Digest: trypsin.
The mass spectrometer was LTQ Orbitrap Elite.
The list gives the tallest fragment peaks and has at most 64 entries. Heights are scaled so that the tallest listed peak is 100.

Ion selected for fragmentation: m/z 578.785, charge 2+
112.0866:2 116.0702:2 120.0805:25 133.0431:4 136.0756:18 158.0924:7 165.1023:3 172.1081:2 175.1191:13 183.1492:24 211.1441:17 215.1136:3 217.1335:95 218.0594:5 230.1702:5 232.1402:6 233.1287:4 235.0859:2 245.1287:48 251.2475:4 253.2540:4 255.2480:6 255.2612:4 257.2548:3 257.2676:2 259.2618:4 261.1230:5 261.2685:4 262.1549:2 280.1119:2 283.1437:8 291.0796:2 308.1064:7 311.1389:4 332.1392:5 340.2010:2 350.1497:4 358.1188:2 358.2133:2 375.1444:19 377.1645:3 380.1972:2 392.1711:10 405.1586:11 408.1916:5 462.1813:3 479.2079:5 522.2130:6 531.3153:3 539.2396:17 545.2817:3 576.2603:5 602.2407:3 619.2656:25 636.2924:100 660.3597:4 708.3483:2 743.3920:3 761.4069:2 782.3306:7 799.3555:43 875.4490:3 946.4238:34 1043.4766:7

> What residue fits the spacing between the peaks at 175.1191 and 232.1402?
Difference 57.0211, in line with glycine (G) (residue mass 57.0215).

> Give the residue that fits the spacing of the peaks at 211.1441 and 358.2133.
That is a gap of 147.0692, so it matches phenylalanine (F) (residue mass 147.0684).

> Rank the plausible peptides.
LPFYPFC[+57.0215]GR
Confidence: 0.99

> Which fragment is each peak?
[(112.0866, "Imm-R-17"), (120.0805, "Imm-F"), (133.0431, "Imm-C(cam)"), (136.0756, "Imm-Y"), (158.0924, "y(1)-17"), (175.1191, "y(1)"), (183.1492, "a(2)"), (211.1441, "b(2)"), (215.1136, "y(2)-17"), (217.1335, "internal PF-28"), (218.0594, "internal C[+57.0215]G"), (232.1402, "y(2)"), (233.1287, "internal YP-28"), (245.1287, "internal PF"), (261.1230, "internal YP"), (280.1119, "internal FC[+57.0215]-28"), (283.1437, "internal FY-28"), (308.1064, "internal FC[+57.0215]"), (311.1389, "internal FY"), (340.2010, "b(3)-18"), (358.2133, "b(3)"), (375.1444, "y(3)-17"), (392.1711, "y(3)"), (405.1586, "internal PFC[+57.0215]"), (408.1916, "internal PFY"), (462.1813, "internal PFC[+57.0215]G"), (522.2130, "y(4)-17"), (539.2396, "y(4)"), (619.2656, "y(5)-17"), (636.2924, "y(5)"), (782.3306, "y(6)-17"), (799.3555, "y(6)"), (946.4238, "y(7)"), (1043.4766, "y(8)")]

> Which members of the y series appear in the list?
y1, y2, y3, y4, y5, y6, y7 and y8.

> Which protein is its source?
Vitellogenin (MGAL_10B083961, A0A8B6F3S5), residues 1085 to 1093.

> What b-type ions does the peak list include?
b2 and b3.

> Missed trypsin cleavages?
It has none.